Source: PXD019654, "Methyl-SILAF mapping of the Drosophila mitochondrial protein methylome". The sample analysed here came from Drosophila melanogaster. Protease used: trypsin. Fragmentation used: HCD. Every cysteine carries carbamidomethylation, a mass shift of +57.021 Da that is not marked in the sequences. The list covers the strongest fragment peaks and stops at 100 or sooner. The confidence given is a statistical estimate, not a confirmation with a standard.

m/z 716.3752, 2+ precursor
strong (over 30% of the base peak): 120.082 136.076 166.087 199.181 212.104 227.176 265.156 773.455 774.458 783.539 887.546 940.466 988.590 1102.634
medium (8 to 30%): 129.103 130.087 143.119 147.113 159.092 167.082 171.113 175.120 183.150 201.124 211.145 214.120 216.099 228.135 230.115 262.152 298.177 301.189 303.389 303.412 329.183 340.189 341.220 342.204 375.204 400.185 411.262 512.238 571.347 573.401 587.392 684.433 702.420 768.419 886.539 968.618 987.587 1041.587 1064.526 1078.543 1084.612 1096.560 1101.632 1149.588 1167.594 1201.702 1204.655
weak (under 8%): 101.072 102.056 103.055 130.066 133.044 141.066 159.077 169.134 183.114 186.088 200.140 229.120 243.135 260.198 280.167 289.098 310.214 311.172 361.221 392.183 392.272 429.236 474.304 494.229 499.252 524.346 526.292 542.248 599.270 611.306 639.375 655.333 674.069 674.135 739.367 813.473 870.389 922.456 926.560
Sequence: ILDSPLEGDVGAVF, probability 99%
Chemical formula: C65H102N14O22
Monoisotopic mass: 1430.7293 Da
Share of listed intensity explained: 32%
Bond coverage: 10 of 13
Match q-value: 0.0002
From protein: Trifunctional enzyme subunit alpha, mitochondrial (Mtpalpha, Q9V397)
Protein positions: 706-719
Protein's organism: Drosophila melanogaster
Order taken from the database: G8-D9, V10-G11
Peak annotations:
ion	m/z
y1	166.087
y2	265.156
b2	227.176
b3	342.204
b4	429.236
b5	526.292
b6	639.375
b7	768.419
b9	940.466
b11	1096.560
b12	1167.594
y4-H2O	375.204
b9-H2O	922.456
b11-H2O	1078.543
b12-H2O	1149.588
a2	199.181
internal-VGA	228.135
internal-SPL-H2O	280.167
internal-SPL	298.177
internal-PLE	340.189
internal-PLEGD	512.238
internal-PLEGDV	611.306
Imm-E	102.056
Imm-F	120.082